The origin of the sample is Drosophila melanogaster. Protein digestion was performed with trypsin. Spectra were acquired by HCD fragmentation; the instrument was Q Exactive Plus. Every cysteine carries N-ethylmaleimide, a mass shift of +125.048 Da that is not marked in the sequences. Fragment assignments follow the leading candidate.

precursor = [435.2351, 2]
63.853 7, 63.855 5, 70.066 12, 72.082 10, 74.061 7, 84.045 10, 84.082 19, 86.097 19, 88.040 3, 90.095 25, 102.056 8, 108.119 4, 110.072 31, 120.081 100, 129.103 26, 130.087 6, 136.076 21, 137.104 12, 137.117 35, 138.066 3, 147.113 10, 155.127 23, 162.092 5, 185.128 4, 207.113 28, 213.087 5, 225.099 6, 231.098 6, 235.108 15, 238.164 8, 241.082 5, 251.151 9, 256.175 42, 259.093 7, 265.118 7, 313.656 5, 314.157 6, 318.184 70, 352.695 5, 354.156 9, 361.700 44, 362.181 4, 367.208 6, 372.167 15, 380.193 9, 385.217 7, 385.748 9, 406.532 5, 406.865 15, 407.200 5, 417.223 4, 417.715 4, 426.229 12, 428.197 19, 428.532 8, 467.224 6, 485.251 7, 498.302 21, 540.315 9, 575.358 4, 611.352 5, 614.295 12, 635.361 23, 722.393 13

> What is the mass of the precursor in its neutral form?
868.456 Da, where the mass equals 2 times (m/z − 1.00728).

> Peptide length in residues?
Length: 7 residues.

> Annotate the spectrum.
74.06 immonium T, 84.05 immonium E-H2O, 86.10 immonium L/I, 102.06 immonium E, 110.07 immonium H, 120.08 immonium F, 137.12 y1-H2O+, 155.13 y1+, 207.11 a2+, 213.09 internal-ET-H2O, 225.10 internal-SH, 231.10 internal-ET, 235.11 b2+, 238.16 y2-H2O+, 251.15 internal-HL, 256.18 y2+, 318.18 y5++, 352.70 y6-H2O++, 354.16 b3-H2O+, 361.70 y6++, 362.18 internal-HLE-H2O, 367.21 y3-H2O+, 372.17 b3+, 380.19 internal-HLE, 385.22 y3+, 426.23 parent-H2O++, 467.22 internal-SHLE, 485.25 b4+, 498.30 y4+, 614.30 b5+, 635.36 y5+, 722.39 y6+

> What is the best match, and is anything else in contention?
FSHLETK(+8)
Estimated confidence: very strong

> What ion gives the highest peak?
The m/z 120.081 peak is immonium F, meaning the immonium ion of phenylalanine.

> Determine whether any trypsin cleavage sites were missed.
Missed cleavages: none.